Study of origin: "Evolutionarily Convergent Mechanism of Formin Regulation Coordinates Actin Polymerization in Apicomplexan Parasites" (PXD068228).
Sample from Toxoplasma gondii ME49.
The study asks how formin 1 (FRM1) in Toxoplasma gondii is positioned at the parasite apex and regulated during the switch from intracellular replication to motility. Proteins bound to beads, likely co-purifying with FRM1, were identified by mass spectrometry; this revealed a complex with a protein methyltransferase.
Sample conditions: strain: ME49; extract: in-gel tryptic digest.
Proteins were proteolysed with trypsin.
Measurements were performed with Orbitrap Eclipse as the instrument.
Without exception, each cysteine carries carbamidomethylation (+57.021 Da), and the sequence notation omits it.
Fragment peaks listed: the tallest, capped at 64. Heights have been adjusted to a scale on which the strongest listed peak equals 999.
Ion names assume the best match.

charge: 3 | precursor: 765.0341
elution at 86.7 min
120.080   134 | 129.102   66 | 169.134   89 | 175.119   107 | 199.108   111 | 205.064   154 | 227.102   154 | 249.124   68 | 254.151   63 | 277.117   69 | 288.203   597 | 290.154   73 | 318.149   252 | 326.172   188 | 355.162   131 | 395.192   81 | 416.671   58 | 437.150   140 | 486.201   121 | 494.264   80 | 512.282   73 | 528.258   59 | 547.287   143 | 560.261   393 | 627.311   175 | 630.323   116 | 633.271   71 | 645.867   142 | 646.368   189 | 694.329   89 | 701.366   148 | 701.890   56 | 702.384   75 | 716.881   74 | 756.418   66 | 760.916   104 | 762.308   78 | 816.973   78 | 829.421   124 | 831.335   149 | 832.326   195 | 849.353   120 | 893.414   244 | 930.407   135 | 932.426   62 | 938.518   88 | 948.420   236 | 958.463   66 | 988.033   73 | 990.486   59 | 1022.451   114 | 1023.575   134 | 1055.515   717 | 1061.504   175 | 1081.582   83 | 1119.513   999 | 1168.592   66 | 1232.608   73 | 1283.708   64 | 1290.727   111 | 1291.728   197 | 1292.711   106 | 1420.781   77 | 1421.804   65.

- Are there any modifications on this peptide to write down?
  Yes, specifically oxidation on M15.

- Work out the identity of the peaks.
  175.119 [y1 +R] | 288.203 [y2 +I] | 547.287 [y5 +SGD] | 694.329 [y6 +M[Oxidation]] | 893.414 [y8 +QA] | 1022.451 [y9 +E] | 1119.513 [y10 +P] | 560.261 [y10²⁺] | 1232.608 [y11 +L] | 277.117 [b2 +FE] | 437.150 [b3 +C] | 633.271 [b5 +PV] | 762.308 [b6 +E] | 849.353 [b7 +S] | 948.420 [b8 +V] | 1061.504 [b9 +L] | 630.323 [y6-CH4SO] | 829.421 [y8-CH4SO] | 958.463 [y9-CH4SO] | 1055.515 [y10-CH4SO] | 528.258 [y10-CH4SO²⁺] | 1168.592 [y11-CH4SO] | 831.335 [b7-H2O] | 930.407 [b8-H2O] | 249.124 [a2] | 199.108 [int PE-CO] | 227.102 [int PE] | 326.172 [int PVE] | 355.162 [int PEQ] | 486.201 [int ECPV] | 120.080 [immonium F]

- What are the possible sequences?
  FECPVESVLLPEQAM[Oxidation]SGDIR
Probability: 99%

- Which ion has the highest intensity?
  Identity of m/z 1119.513: y10 - the last 10 residues (PEQAMSGDIR), charge 1+.

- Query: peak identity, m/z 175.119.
  That's y1 at m/z 175.119, in other words the last residue (R), charge 1+.